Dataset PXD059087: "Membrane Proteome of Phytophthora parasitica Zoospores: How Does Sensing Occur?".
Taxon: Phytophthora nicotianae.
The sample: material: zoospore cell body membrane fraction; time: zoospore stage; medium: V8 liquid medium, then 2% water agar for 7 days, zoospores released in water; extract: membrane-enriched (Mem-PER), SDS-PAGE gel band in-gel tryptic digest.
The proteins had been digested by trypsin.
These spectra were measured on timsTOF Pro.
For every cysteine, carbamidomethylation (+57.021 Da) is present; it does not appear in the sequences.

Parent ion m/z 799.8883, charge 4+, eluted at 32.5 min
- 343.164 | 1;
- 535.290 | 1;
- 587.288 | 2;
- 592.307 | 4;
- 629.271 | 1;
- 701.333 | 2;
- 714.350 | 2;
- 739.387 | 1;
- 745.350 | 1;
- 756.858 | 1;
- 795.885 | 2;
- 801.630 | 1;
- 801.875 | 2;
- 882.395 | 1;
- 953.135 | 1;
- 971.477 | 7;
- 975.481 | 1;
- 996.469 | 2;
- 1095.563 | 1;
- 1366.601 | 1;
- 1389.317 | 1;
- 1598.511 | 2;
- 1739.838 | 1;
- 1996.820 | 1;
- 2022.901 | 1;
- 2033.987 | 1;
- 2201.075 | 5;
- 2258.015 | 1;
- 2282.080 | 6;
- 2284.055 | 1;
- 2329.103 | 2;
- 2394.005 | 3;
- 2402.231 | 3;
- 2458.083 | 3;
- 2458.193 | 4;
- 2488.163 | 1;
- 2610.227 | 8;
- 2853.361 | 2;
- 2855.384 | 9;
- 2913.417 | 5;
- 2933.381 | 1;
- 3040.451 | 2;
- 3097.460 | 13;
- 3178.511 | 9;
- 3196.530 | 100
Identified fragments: 343.164 (b4), 535.290 (y5), 587.288 (b6), 592.307 (y6), 701.333 (b20^3), 739.387 (y7), 745.350 (b14-18^2), 996.469 (y10), 1095.563 (y11), 2201.075 (b21), 2329.103 (b23), 2458.193 (b24), 2610.227 (y25), 3040.451 (y29), 3097.460 (y30), 3196.530 (prec)
Suggested sequence: VGEGPFPTELHDEVGEHLGTVGAEFGTTTGR
How sure: 0.90
Could also be: none found
Modifications: none | Calculated monoisotopic mass: 3195.5109 Da | Precursor error: +4.1 ppm | Bond coverage: 10 of 30 | Residues the ladder does not order: E3-G4, P5-F6, P7-T20, G22-A23, T27-R31